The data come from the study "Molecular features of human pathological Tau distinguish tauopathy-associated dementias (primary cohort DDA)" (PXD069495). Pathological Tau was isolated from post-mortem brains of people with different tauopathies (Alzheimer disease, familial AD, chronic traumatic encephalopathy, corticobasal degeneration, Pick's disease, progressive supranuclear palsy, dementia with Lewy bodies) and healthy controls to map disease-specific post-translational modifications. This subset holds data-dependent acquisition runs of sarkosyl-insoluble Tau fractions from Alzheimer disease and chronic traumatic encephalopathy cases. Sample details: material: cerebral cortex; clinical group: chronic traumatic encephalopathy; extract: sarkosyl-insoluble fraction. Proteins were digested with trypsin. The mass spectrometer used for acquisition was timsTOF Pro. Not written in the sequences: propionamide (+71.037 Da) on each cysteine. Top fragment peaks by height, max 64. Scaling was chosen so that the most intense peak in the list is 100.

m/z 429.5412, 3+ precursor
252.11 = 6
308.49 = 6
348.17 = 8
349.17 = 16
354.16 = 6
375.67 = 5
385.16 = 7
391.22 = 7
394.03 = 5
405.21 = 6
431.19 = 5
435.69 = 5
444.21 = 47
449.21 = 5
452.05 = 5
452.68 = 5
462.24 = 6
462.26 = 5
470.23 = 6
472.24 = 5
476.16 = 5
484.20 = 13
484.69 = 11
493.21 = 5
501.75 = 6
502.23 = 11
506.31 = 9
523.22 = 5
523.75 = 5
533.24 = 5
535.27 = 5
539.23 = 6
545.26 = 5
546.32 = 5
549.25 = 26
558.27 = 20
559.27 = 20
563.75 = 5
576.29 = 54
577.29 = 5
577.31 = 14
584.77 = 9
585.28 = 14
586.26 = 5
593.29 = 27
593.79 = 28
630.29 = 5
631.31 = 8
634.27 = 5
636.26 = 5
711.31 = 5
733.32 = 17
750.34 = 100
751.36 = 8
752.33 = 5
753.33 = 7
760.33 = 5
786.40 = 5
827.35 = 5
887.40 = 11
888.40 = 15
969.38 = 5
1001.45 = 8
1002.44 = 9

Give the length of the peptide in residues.
Number of residues: 10.

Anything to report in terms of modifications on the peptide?
No, there is none to report.

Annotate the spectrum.
750.34 -> y5 | 576.29 -> y4 | 444.21 -> y6++ | 593.79 -> y9++ isotope | 593.29 -> y9++ | 549.25 -> y8-NH3++ | 559.27 -> y4-NH3 | 733.32 -> y5-NH3 | 349.17 -> y2 | 887.40 -> y6 | 584.77 -> y9-NH3++ | 1001.45 -> y7 | 462.24 -> y3 | 252.11 -> internal NH | 375.67 -> y5++ | 435.69 -> y6-NH3++

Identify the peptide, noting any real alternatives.
TALNHCNLCR [very strong, 99%]

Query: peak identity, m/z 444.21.
m/z 444.21 is identified as y6++, representing the last 6 residues (HCNLCR), charge 2+.

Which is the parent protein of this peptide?
Dynamin-like GTPase OPA1, mitochondrial (OPA1, O60313), residues 848 to 857.